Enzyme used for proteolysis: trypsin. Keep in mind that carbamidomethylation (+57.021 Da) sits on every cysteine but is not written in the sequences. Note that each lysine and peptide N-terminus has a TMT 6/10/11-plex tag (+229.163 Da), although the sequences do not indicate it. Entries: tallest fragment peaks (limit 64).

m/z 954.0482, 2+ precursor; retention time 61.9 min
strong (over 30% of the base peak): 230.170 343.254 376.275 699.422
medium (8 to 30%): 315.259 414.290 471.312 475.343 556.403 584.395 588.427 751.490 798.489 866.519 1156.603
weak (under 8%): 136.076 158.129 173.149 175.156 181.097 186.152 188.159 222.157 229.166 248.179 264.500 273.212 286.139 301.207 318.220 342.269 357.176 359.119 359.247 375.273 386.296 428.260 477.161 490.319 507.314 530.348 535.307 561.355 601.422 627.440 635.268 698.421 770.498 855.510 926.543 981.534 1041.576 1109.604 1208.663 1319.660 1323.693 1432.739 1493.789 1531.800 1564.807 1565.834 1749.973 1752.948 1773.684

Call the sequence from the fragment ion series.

The precursor is at m/z 954.0482, its charge is 2+, and its neutral mass is 1906.082 Da.

Reading from the C-terminal end, the y series starts at water plus a proton (19.018):
y1 376.275: +357.257 = K(+229.16)
y2 475.343: +99.068 = V
y3 588.427: +113.084 = L/I
y4 751.490: +163.063 = Y
y5 866.519: +115.029 = D
y6 981.534: +115.015 = D
y(n) 1109.604: +128.070 = perhaps Q, or A + G (order unknown)
y(n) 1208.663: +99.059 = V
y(n) 1323.693: +115.030 = D
y(n) 1493.789: +170.096 = perhaps A + V, or G + L/I (order unknown)
Delta (MH+ - last y): 413.30 = perhaps A + L/I, after taking off the terminal +229.16 (order unknown)

Stepping through the b ions from the N-terminus, beginning from a proton (1.007):
b1 343.254: +342.247 = L/I with the terminal +229.16
b2 414.290: +71.036 = A
b3 471.312: +57.022 = G
b4 584.395: +113.083 = L/I
b5 699.422: +115.027 = D
b6 798.489: +99.067 = V
b7 855.510: +57.021 = G
b8 926.543: +71.033 = A
b9 1041.576: +115.033 = D
b10 1156.603: +115.027 = D
b11 1319.660: +163.057 = Y
b12 1432.739: +113.079 = L/I
Last b ion to whole peptide (MH+, less water): 456.34 = perhaps K(+229.16) + V (order unknown)

IAGLDVGADDYLVK matches; calculated mass 1906.082 Da. Telling L from I takes more than these masses.

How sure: very strong
Annotated peaks: 376.275 [y1] | 475.343 [y2] | 588.427 [y3] | 751.490 [y4] | 866.519 [y5] | 981.534 [y6] | 1109.604 [y8] | 1208.663 [y9] | 1323.693 [y10] | 1493.789 [y12] | 343.254 [b1] | 414.290 [b2] | 471.312 [b3] | 584.395 [b4] | 699.422 [b5] | 798.489 [b6] | 855.510 [b7] | 926.543 [b8] | 1041.576 [b9] | 1156.603 [b10] | 1319.660 [b11] | 1432.739 [b12] | 359.247 [y1-NH3] | 315.259 [a1] | 386.296 [a2] | 556.403 [a4] | 770.498 [a6] | 286.139 [internal GLD] | 357.176 [internal AGLD] | 359.119 [internal GADD] | 136.076 [immonium Y] | 230.170 [intact tag]